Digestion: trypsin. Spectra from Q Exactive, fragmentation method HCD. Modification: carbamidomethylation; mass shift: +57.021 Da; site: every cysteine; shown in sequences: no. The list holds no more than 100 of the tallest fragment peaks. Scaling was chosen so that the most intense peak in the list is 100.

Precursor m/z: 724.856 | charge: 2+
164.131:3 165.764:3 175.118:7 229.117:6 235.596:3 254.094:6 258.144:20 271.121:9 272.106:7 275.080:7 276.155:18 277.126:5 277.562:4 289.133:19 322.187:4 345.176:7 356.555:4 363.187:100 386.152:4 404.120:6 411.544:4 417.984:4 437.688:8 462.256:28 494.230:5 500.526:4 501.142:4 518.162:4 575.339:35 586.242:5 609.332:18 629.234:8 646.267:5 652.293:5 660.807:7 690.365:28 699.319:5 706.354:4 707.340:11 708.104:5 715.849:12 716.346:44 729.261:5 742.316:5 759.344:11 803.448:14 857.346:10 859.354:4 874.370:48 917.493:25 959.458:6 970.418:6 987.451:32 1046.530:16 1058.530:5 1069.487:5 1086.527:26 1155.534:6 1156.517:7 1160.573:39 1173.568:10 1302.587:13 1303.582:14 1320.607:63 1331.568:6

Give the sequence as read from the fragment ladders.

The precursor has m/z 724.856 and charge 2+, which gives a neutral mass of 1447.697 Da.

y series from the C-terminal end, starting value H2O + H+ (19.018):
y2 276.155: +257.137 = a gap (could be E + K, or R + T, in either order)
y3 363.187: +87.032 = S
y4 462.256: +99.069 = V
y5 575.339: +113.083 = L/I
y6 690.365: +115.026 = D
y7 803.448: +113.083 = L/I
y8 917.493: +114.045 = N
y9 1046.530: +129.037 = E
y10 1160.573: +114.043 = N
y11 1320.607: +160.034 = C(+57.02)
How far from the last y ion to MH+? 128.10 = K

We read the b series from the N-terminus, starting from a proton (1.007):
b2 289.133: +288.126 = a gap (could be C(+57.02) + K, in either order)
b 646.267: +357.134 = a gap, left open
b 759.344: +113.077 = L/I
b 874.370: +115.026 = D
b 987.451: +113.081 = L/I
b 1086.527: +99.076 = V
b 1302.587: +216.060 = a gap (could be D + T, or E + S, in either order)
The whole peptide (MH+ - H2O) lies 128.11 above the last b ion, matching K

Between the cleavages of b 1302.587 and y 276.155, by the precursor mass: 129.03 = E

The matched sequence, KCNENIDLVSEK, has a theoretical mass of 1447.698 Da. The masses do not tell L from I, so that choice is not read from the ladders.

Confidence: 0.99
Peak annotations: 229.117 int ID, 258.144 y2-H2O, 271.121 b2-H2O, 272.106 b2-NH3, 275.080 int CN, 276.155 y2, 289.133 b2, 345.176 y3-H2O, 363.187 y3, 386.152 b3-NH3, 404.120 int CNE, 437.688 b7++, 462.256 y4, 494.230 b8++, 518.162 int CNEN, 575.339 y5, 629.234 b5-NH3, 646.267 b5, 652.293 y11-NH3++, 660.807 y11++, 690.365 y6, 715.849 precursor-H2O++, 716.346 precursor-NH3++, 742.316 b6-NH3, 759.344 b6, 803.448 y7, 857.346 b7-NH3, 874.370 b7, 917.493 y8, 959.458 a8, 970.418 b8-NH3, 987.451 b8, 1046.530 y9, 1058.530 a9, 1069.487 b9-NH3, 1086.527 b9, 1155.534 b10-H2O, 1156.517 b10-NH3, 1160.573 y10, 1302.587 b11, 1303.582 y11-NH3, 1320.607 y11